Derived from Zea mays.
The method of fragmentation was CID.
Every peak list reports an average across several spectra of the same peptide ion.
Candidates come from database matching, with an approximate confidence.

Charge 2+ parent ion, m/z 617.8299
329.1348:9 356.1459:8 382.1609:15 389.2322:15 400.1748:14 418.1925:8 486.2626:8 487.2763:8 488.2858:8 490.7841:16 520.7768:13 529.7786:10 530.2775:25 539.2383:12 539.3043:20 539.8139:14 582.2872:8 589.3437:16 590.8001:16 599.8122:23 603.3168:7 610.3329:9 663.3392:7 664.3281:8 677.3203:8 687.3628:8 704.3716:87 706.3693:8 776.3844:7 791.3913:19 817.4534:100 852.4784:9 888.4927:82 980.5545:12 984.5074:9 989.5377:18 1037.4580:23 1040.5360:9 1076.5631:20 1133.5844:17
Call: TGSTAIDTVELK
Chance of being right: 0.99
Elemental formula: C52H91N13O21
Calculated monoisotopic mass: 1233.6452 Da
Matched intensity: 58%
Cleavages seen: 8 of 11
Order not shown by the fragments: T8-V9, E10-K12
Peak identities: 389.2322 -> y3 +ELK, 589.3437 -> y5 +TV, 704.3716 -> y6 +D, 817.4534 -> y7 +I, 888.4927 -> y8 +A, 989.5377 -> y9 +T, 1076.5631 -> y10 +S, 1133.5844 -> y11 +G, 418.1925 -> b5, 486.2626 -> y9-18^2, 529.7786 -> y10-18^2, 530.2775 -> y10-17^2, 329.1348 -> b4-18, 400.1748 -> b5-18